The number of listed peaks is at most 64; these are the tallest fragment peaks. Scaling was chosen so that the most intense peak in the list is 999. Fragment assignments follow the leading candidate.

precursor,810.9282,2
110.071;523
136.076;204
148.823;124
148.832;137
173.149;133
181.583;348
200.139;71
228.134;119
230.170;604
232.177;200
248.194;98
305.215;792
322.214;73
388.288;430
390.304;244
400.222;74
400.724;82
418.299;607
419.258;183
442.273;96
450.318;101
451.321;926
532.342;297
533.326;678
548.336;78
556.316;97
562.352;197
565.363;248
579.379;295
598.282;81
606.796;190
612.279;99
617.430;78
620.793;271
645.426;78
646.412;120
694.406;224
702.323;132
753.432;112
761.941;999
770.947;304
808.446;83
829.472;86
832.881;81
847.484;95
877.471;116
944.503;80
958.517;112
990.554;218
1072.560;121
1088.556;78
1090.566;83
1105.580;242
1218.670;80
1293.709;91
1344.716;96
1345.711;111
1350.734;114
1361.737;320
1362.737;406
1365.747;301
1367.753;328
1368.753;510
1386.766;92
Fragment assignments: tag ion 305.215, a1 390.304, b1 418.299, y1 451.321, b2 533.326, y2-NH3 548.336, y2 565.363, b3 646.412, y3 694.406, precursor-H3PO4++ 761.941, y4 808.446, b5-H3PO4 829.472, y5-H3PO4 877.471, b6-H3PO4 958.517, y6-H3PO4 990.554, b7-H3PO4 1072.560, y7-H3PO4 1105.580
Best candidate: [+304.2071]-LDIS[+79.9663]NENK[+304.2071]
Posterior probability: 99%
Lower-ranked matches: none
Mods: a TMTpro tag on the N-terminus, phosphorylation on S4 and a TMTpro tag on K8; Chemical formula: C54[13C]14H116N13[15N]4O25P; Calculated monoisotopic mass: 1619.8417 Da; Share of listed intensity explained: 40%; Backbone bonds with an ion: 7 of 7; Observed mass: 1619.842 Da; Residues the ladder does not order: none

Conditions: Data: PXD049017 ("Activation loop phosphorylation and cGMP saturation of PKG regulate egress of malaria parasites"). The sample was obtained from Plasmodium falciparum 3D7. The sample: strain: 3D7; material: schizonts; treatment: compound 2 for 2 h then washout for 15 min; extract: phosphopeptides (SMOAC TiO2 and Fe-NTA), high pH reversed-phase fraction; tmt mix: PKG-GFP control, pkg T695A and pkg T695E lines (rapamycin treated), 3 biological x 2 technical replicates; fraction: 4. For digestion, trypsin was used. Acquisition: HCD on Orbitrap Eclipse.